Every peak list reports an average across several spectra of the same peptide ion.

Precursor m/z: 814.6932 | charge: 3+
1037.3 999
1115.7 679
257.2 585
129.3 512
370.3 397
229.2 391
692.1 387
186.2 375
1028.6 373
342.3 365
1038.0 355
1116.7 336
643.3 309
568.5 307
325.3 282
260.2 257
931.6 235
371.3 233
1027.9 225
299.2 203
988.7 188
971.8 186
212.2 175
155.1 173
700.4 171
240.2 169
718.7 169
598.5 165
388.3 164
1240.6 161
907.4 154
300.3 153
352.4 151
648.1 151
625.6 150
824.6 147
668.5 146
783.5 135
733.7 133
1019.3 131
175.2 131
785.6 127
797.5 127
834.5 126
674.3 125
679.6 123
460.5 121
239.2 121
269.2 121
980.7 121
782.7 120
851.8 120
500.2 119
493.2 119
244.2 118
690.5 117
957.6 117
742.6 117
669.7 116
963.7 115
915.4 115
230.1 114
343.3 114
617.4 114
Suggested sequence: GAGALPNGSATDQHDESEDSDQKI [90%]
Formula: C97H152N30O44
Intensity explained: 38%
Bond coverage: 8 of 23
Peak annotations:
1037.3 999 = y19²⁺
1115.7 679 = unknown
257.2 585 = b4
129.3 512 = b2 or b4²⁺
370.3 397 = b5
229.2 391 = a4
692.1 387 = y19³⁺
186.2 375 = b3
1028.6 373 = unknown
342.3 365 = a5
1038.0 355 = unknown
1116.7 336 = unknown
643.3 309 = unknown
568.5 307 = unknown
325.3 282 = unknown
260.2 257 = y2
931.6 235 = y17²⁺
371.3 233 = unknown
1027.9 225 = unknown
299.2 203 = unknown
988.7 188 = y18²⁺
971.8 186 = unknown
212.2 175 = unknown
155.1 173 = unknown
700.4 171 = unknown
240.2 169 = unknown
718.7 169 = unknown
598.5 165 = unknown
388.3 164 = y3
1240.6 161 = unknown
907.4 154 = unknown
300.3 153 = unknown
352.4 151 = b5-H2O
648.1 151 = unknown
625.6 150 = unknown
824.6 147 = unknown
668.5 146 = unknown
783.5 135 = unknown
733.7 133 = unknown
1019.3 131 = unknown
175.2 131 = unknown
785.6 127 = unknown
797.5 127 = unknown
834.5 126 = y7
674.3 125 = unknown
679.6 123 = unknown
460.5 121 = unknown
239.2 121 = b4-H2O
269.2 121 = unknown
980.7 121 = unknown
782.7 120 = unknown
851.8 120 = unknown
500.2 119 = unknown
493.2 119 = unknown
244.2 118 = unknown
690.5 117 = unknown
957.6 117 = unknown
742.6 117 = unknown
669.7 116 = unknown
963.7 115 = unknown
915.4 115 = unknown
230.1 114 = unknown
343.3 114 = unknown
617.4 114 = unknown

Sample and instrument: The origin of the sample is Zea mays. Which fragmentation method? HCD. MS2 resolution: low (0.5 m/z tolerance).